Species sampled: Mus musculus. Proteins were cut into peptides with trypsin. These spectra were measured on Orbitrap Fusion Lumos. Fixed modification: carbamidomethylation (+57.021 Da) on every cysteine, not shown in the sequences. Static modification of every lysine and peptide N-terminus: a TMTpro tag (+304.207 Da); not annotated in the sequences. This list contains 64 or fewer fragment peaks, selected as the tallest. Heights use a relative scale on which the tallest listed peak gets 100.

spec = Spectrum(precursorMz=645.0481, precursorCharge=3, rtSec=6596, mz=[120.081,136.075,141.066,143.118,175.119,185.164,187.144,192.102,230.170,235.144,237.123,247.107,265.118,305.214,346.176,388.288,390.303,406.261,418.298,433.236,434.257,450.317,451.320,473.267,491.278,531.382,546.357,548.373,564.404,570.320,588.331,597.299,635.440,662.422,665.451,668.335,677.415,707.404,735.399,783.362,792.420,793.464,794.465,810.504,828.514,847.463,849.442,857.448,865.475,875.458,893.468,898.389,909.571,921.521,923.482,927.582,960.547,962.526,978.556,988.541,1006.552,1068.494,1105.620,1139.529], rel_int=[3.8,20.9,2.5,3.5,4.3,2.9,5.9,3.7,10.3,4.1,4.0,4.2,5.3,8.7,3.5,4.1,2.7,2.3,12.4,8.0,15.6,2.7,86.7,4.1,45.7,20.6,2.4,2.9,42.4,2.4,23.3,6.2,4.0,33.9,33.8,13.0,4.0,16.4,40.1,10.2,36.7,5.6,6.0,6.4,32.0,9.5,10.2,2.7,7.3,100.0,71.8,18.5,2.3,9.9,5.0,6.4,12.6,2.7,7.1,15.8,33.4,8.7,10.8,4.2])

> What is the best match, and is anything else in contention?
EGPFGTLVYTIK, probability 0.99

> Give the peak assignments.
* 120.081 = Imm-F
* 136.075 = Imm-Y
* 237.123 = internal YT-CO
* 247.107 = internal YT-H2O
* 265.118 = internal YT
* 305.214 = whole tag
* 406.261 = a1
* 434.257 = b1
* 451.320 = y1
* 473.267 = b2-H2O
* 491.278 = b2
* 564.404 = y2
* 570.320 = b3-H2O
* 588.331 = b3
* 665.451 = y3
* 707.404 = a4
* 735.399 = b4
* 792.420 = b5
* 810.504 = y4-H2O
* 828.514 = y4
* 865.475 = a6
* 875.458 = b6-H2O
* 893.468 = b6
* 909.571 = y5-H2O
* 927.582 = y5
* 978.556 = a7
* 988.541 = b7-H2O
* 1006.552 = b7
* 1105.620 = b8